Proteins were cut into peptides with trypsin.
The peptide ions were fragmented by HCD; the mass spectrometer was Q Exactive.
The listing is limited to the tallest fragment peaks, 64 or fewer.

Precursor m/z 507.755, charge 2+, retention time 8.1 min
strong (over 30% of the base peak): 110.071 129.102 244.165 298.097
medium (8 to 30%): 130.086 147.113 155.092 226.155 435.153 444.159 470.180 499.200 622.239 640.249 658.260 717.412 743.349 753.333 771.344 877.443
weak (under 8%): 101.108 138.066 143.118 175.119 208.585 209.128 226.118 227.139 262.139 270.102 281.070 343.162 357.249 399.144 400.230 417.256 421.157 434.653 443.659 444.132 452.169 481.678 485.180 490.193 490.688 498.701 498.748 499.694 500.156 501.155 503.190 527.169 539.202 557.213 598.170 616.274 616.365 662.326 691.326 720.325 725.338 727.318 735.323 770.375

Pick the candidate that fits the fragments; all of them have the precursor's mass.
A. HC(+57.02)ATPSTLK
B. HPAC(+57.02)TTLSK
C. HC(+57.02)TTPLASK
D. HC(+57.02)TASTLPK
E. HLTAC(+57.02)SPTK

(D)

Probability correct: 99%
Peak annotations: {"147.113": "y1", "244.165": "y2", "357.249": "y3", "616.365": "y6", "717.412": "y7", "877.443": "y8", "298.097": "b2", "399.144": "b3", "470.180": "b4", "557.213": "b5", "658.260": "b6", "771.344": "b7", "129.102": "y1-18", "130.086": "y1-17", "226.155": "y2-18", "227.139": "y2-17", "452.169": "b4-18", "539.202": "b5-18", "640.249": "b6-18", "753.333": "b7-18", "270.102": "a2", "743.349": "a7", "498.748": "p-18^2", "101.108": "imm(K)", "110.071": "imm(H)"}